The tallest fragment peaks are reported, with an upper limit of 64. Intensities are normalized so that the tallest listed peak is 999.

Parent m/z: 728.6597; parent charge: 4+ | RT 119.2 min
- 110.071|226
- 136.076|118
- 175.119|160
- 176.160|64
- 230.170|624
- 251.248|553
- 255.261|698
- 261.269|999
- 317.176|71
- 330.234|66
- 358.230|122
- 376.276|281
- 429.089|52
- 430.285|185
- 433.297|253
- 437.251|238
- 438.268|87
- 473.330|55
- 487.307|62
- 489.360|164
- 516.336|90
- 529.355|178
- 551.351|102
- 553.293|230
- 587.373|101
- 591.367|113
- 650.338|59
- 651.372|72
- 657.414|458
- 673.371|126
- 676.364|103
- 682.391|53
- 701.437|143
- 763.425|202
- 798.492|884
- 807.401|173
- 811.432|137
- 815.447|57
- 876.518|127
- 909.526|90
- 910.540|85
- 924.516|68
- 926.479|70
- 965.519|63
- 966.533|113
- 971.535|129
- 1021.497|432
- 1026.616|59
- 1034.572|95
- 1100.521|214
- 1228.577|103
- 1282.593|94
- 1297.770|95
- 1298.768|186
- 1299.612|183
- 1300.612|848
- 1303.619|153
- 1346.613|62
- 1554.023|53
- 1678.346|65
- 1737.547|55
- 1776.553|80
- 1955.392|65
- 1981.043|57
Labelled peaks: 110.071 is imm. H; 230.170 is whole tag; 376.276 is y1; 433.297 is y2; 516.336 is y3-CH4SO; 553.293 is b3; 587.373 is y4-CH4SO; 650.338 is b4; 651.372 is y4; 763.425 is b5; 876.518 is b6
ID: [TMT6plex]-HGEPILILNK[TMT6plex]DDVETQAM[Oxidation]GK[TMT6plex] (probable)
Formula: C119[13C]12H218N29[15N]3O39S | Explained intensity: 19% | Source protein: glutamine--fructose-6-phosphate transaminase (isomerizing) (MGAL_10B021185, A0A8B6EZL0) | Protein positions: 462-481 | Neutral mass: 2910.610 Da
Probably mixed in: [TMT6plex]-QFNGMVDVYR (2+), giving 175.119 is y1; 437.251 is y3; 676.364 is b4; 807.401 is b5; 1021.497 is b7; 1100.521 is y9

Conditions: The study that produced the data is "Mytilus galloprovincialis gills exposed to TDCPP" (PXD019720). The sample was obtained from Mytilus galloprovincialis. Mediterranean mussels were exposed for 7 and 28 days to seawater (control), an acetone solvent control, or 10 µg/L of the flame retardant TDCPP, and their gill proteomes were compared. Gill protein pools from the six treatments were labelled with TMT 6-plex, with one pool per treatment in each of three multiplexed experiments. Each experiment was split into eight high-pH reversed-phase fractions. Sample details: run type: fraction series; material: gills; mixed conditions: control, solvent control (acetone) and TDCPP 10 µg/L at 7 and 28 days; extract: high pH reversed-phase peptide fraction; fraction: fraction 5. Protease for the digest: trypsin. What were the spectra measured on? LTQ Orbitrap Elite.